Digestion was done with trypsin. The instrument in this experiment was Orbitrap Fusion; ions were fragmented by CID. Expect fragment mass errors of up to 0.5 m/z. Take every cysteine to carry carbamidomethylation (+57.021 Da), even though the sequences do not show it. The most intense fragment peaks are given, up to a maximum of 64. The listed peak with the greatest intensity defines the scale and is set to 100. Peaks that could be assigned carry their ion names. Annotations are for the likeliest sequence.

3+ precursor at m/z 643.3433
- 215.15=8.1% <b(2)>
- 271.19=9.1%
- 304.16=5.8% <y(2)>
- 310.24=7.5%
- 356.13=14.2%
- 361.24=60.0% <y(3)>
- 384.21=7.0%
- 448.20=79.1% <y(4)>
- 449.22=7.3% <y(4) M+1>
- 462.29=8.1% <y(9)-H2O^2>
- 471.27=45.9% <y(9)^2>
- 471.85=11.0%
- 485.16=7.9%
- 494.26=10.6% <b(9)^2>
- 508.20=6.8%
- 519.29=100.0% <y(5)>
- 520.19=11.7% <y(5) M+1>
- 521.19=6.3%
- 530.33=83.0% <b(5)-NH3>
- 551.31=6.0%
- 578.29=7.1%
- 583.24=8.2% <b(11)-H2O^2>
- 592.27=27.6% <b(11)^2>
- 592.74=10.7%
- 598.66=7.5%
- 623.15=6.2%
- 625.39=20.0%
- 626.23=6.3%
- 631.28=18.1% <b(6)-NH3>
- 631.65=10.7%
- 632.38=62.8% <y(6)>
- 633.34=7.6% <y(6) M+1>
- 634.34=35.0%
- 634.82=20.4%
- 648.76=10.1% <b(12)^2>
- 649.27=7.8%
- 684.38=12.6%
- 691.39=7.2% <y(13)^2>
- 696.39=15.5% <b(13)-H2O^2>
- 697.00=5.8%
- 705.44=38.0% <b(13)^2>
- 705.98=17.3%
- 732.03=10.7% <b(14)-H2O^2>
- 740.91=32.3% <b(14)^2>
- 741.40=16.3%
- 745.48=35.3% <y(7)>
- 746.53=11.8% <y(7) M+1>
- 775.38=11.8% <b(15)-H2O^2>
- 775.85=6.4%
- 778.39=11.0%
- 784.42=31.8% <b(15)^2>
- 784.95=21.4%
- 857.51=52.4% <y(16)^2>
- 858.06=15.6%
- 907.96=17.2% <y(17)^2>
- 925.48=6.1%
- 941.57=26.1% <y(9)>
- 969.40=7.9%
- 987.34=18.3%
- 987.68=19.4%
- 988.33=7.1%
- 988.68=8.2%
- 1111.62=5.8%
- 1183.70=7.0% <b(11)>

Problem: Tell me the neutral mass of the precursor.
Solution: Take the m/z, subtract 1.00728, multiply what remains by 3, and you get 1927.008 Da.

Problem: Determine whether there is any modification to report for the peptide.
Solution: Negative.

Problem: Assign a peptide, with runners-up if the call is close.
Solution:
#1 ITGFQTHTTPVLLASGER, 99%

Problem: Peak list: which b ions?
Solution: b2, b9, b11, b12, b13, b14 and b15.